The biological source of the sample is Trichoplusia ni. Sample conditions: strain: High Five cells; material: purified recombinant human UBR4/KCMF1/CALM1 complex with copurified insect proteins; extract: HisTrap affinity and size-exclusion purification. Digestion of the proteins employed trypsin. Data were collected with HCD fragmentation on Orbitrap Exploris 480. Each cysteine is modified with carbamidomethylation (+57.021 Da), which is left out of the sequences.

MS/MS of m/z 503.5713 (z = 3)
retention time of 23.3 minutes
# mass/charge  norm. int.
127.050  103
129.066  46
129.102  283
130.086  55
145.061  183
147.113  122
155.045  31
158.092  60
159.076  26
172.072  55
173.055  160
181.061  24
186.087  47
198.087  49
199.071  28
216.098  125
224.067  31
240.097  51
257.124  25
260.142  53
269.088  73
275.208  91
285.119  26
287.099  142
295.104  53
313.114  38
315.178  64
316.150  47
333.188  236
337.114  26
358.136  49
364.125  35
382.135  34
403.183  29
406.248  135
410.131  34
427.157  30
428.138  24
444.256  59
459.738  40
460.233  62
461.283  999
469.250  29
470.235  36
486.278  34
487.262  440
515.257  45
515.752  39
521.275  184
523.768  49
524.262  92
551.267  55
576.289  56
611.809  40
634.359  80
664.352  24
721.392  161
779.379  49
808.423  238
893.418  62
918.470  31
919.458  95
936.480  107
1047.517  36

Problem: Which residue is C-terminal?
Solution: Lysine, written K.

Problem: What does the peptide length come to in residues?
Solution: Peptide length = 14 residues.

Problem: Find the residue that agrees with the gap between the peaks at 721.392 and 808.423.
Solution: The gap comes to 87.031. The residue that fits is serine (S), residue mass 87.032.

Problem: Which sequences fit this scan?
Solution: DGNASQQSSIDMKK
Match probability: 0.99

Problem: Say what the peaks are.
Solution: y1-H2O = 129.102, y1-NH3 = 130.086, a2 = 145.061, y1 = 147.113, b2-H2O = 155.045, int(NA-CO) = 158.092, int(AS) = 159.076, int(GN) = 172.072, b2 = 173.055, int(NA) = 186.087, int(SQ-H2O) = 198.087, int(SQ) = 216.098, int(QQ) = 257.124, int(MK) = 260.142, b3-H2O = 269.088, y2 = 275.208, b3 = 287.099, int(SID) = 316.150, b4 = 358.136, int(SSID) = 403.183, y3 = 406.248, b5-H2O = 427.157, b5-NH3 = 428.138, y8-H2O++ = 459.738, y8-NH3++ = 460.233, y4 = 521.275, y9-H2O++ = 523.768, y9-NH3++ = 524.262, y10++ = 576.289, y11++ = 611.809, y5 = 634.359, y6 = 721.392, y7 = 808.423, y8-H2O = 918.470, y8-NH3 = 919.458, y8 = 936.480, y9-NH3 = 1047.517

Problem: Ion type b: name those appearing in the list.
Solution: b2, b3 and b4.